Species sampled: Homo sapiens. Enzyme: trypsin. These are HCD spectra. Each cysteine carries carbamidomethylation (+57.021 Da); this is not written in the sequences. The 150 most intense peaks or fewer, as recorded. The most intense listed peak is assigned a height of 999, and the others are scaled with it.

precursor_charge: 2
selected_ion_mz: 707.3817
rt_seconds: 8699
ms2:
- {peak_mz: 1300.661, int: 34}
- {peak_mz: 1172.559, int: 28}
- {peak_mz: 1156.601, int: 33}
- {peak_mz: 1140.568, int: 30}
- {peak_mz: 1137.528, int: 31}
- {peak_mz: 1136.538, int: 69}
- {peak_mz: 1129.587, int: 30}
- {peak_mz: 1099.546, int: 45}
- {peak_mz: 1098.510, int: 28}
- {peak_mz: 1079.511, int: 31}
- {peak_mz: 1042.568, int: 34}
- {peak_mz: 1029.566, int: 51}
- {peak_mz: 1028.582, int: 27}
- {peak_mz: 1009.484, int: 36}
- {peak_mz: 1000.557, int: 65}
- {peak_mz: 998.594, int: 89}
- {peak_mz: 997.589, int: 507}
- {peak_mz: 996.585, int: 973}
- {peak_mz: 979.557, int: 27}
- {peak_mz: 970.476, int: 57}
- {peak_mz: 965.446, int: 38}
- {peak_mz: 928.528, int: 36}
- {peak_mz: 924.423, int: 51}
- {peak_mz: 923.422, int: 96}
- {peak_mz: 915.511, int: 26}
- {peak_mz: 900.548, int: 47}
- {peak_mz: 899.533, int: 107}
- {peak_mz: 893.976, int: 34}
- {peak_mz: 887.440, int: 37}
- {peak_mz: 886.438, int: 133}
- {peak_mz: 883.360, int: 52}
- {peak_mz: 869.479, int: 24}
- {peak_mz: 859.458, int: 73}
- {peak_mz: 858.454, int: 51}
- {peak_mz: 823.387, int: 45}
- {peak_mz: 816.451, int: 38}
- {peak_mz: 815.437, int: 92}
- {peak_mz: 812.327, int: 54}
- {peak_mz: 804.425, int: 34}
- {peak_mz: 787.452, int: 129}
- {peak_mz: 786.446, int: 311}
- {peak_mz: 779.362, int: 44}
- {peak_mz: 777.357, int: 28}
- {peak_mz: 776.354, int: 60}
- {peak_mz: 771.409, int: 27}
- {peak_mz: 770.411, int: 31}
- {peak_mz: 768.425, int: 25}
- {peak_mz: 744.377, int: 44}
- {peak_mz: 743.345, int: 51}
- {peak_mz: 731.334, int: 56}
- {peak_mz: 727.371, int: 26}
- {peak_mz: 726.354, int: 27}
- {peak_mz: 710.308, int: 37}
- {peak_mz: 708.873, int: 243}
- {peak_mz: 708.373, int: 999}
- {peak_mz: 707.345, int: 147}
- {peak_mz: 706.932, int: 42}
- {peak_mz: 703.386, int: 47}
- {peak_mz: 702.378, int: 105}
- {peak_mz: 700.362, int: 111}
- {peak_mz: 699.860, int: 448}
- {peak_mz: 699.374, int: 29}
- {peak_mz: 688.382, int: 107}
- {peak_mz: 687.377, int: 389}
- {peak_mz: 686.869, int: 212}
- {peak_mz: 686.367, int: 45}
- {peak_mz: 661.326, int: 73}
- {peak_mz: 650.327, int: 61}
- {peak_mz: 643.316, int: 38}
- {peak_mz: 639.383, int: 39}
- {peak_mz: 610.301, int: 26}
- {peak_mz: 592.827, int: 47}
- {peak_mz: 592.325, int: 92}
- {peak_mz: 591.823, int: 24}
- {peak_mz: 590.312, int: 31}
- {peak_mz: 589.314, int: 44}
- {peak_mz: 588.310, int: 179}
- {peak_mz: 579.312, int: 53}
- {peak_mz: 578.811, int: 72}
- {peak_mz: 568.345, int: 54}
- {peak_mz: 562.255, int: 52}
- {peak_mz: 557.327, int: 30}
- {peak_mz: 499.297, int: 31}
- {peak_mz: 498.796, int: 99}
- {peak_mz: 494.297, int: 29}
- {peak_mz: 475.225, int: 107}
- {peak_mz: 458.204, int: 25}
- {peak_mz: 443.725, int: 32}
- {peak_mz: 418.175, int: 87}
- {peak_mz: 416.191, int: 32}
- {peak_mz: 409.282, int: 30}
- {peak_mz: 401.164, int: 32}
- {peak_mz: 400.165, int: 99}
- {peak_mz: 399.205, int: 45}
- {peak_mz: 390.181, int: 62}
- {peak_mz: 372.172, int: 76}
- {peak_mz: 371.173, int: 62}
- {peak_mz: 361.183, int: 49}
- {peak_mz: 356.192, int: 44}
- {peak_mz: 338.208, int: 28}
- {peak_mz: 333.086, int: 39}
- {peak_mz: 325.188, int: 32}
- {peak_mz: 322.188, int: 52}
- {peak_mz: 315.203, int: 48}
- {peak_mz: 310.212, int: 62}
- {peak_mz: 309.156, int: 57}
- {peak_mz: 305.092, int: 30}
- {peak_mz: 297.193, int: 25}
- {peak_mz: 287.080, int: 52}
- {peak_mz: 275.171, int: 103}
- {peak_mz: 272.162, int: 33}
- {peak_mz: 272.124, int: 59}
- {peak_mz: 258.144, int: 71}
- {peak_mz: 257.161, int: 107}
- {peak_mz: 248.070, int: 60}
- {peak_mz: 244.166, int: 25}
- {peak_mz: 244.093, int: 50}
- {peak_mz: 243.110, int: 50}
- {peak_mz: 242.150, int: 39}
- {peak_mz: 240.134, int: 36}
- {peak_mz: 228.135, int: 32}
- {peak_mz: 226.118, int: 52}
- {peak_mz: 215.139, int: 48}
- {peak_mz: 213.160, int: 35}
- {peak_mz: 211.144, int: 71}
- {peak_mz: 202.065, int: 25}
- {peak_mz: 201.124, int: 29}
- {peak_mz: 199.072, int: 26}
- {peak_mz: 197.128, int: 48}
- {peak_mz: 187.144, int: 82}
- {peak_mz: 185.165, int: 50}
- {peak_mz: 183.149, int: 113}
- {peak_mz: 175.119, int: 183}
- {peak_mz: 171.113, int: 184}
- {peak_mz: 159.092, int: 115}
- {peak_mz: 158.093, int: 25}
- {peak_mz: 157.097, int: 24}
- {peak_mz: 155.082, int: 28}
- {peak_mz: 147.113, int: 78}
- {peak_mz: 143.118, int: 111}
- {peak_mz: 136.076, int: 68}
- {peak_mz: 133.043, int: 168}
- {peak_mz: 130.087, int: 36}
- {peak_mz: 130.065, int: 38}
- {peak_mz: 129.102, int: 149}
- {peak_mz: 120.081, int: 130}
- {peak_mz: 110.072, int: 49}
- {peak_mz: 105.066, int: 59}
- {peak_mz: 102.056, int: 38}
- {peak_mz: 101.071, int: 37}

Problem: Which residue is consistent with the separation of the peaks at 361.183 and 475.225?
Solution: Observed 114.042, residue mass 114.043, matched to asparagine (N).

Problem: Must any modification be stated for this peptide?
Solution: No, none to report.

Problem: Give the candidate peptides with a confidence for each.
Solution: LGSCPIVVLNGER
ID confidence: 0.99

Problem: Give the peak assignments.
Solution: immonium E at 102.056, immonium C(cam) at 133.043, a2 at 143.118, y1-NH3 at 158.093, b2 at 171.113, y1 at 175.119, b3-H2O at 240.134, b3 at 258.144, int GSC-H2O at 287.080, int GSC at 305.092, int PIV at 310.212, y3 at 361.183, int CPI at 371.173, a4 at 390.181, b4-H2O at 400.165, int PIVV at 409.282, b4 at 418.175, y4-NH3 at 458.204, y4 at 475.225, y9²⁺ at 498.796, y9²⁺ M+1 at 499.297, y10²⁺ at 578.811, y10²⁺ M+1 at 579.312, y5 at 588.310, y5 M+1 at 589.314, y5 M+2 at 590.312, b6-H2O at 610.301, y6 at 687.377, y6 M+1 at 688.382, y7 at 786.446, y7 M+1 at 787.452, y8 at 899.533, y9-NH3 at 979.557, y9 at 996.585, y9 M+1 at 997.589, y9 M+2 at 998.594, y12 at 1300.661

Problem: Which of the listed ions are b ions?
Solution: b2, b3 and b4.

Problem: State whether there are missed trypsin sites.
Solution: The peptide contains none.